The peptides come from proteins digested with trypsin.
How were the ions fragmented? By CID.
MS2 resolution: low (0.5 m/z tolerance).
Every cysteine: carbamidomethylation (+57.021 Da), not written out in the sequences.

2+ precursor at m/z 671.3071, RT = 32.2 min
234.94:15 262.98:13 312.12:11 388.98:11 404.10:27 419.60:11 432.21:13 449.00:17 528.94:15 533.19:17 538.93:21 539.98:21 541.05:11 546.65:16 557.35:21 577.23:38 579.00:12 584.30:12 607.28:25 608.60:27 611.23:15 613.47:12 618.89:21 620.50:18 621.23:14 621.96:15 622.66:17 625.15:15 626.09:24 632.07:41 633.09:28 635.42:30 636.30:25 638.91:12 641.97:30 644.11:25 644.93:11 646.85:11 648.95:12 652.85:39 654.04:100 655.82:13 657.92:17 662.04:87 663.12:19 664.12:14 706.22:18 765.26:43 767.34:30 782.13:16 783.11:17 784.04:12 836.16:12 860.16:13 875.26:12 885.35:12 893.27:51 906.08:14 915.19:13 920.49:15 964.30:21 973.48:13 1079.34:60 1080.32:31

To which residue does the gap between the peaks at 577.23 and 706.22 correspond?
The gap comes to 128.99. The residue that fits is glutamate (E), residue mass 129.04.

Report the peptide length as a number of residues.
Its length is 12 residues.

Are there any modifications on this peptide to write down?
No, there is none to report.

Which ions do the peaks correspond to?
404.10	y3 +TQR
765.26	y6 +ETM
836.16	y7 +A
893.27	y8 +G
964.30	y9 +A
1079.34	y10 +D
262.98	b2 +YV
449.00	b4 +DA
577.23	b6 +GA
706.22	b7 +E
875.26	y8-H2O
234.94	a2
662.04	parent-H2O^2
1080.32	y10 iso1

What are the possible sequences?
YVDAGAETMTQR (very strong)

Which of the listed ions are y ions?
y3, y6, y7, y8, y9 and y10.

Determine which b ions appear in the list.
b2, b4, b6 and b7.